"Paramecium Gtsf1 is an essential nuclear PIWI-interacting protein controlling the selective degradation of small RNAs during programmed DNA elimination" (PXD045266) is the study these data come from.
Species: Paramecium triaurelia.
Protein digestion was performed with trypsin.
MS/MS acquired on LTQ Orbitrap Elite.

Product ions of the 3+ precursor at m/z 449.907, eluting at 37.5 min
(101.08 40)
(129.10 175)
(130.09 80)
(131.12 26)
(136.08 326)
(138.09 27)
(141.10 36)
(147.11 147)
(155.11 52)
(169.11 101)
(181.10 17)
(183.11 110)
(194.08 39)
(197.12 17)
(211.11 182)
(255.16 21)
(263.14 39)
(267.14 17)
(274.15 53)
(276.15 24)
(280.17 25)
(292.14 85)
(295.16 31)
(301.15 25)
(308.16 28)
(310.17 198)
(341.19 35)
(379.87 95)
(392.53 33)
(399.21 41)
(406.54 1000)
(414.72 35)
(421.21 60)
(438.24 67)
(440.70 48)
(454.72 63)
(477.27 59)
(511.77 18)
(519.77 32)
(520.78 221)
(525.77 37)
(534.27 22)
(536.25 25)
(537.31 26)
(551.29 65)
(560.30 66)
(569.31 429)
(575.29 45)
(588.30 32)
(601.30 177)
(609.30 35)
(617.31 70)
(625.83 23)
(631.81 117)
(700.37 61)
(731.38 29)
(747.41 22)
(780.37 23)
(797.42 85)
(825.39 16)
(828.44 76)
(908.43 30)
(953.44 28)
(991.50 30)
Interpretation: LN(-nh3)PSRPVYQYK (moderate, 75%)
Observed mass: 1346.699 Da
Explained peaks: 147.11 (y1) | 310.17 (y2) | 438.24 (y3) | 601.30 (y4) | 301.15 (y4++) | 700.37 (y5) | 797.42 (y6) | 399.21 (y6++) | 477.27 (y7++) | 520.78 (y8++) | 569.31 (y9++) | 379.87 (y9+++) | 211.11 (b2) | 308.16 (b3) | 551.29 (b5) | 276.15 (b5++) | 747.41 (b7) | 519.77 (b9++) | 129.10 (y1-H2O) | 130.09 (y1-NH3) | 421.21 (y3-NH3) | 511.77 (y8-H2O++) | 560.30 (y9-H2O++) | 609.30 (y10-NH3++) | 194.08 (b2-NH3) | 534.27 (b5-NH3) | 267.14 (b5-H2O++) | 183.11 (a2) | 280.17 (a3) | 263.14 (int(VY)) | 341.19 (int(PSR)) | 136.08 (Imm-Y)